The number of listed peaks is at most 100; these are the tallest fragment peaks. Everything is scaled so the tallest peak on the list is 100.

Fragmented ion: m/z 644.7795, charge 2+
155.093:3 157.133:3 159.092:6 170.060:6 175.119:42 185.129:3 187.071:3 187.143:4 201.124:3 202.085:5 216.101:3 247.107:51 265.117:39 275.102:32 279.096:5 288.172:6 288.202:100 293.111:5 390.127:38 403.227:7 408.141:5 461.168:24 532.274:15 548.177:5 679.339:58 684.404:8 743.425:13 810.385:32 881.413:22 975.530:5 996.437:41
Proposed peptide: EYDAMFEDIR
Match confidence: 99%
Modified residues: none | Elemental formula: C56H81N13O20S | Theoretical neutral mass: 1287.5442 Da | Explained intensity: 79% | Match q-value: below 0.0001 | Protein's organism: Pseudomonas aeruginosa | Observed mass: 1287.544 Da | Residues whose order the peaks leave open: E1-Y2
Assigned peaks:
175.119 → y1
288.202 → y2
403.227 → y3
532.274 → y4
679.339 → y5
810.385 → y6
881.413 → y7
996.437 → y8
293.111 → b2
408.141 → b3
275.102 → b2-H2O
390.127 → b3-H2O
461.168 → b4-H2O
265.117 → a2
187.071 → internal DA
279.096 → internal YD

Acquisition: Source organism: Pseudomonas aeruginosa PAO1. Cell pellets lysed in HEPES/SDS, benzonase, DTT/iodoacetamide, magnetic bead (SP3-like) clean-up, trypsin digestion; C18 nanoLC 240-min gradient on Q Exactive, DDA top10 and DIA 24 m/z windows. Recorded for this sample: material: cells; medium: M9 minimal medium; time: 16 h (mid-log phase). Protease for the digest: trypsin. Instrument for these spectra: Q Exactive.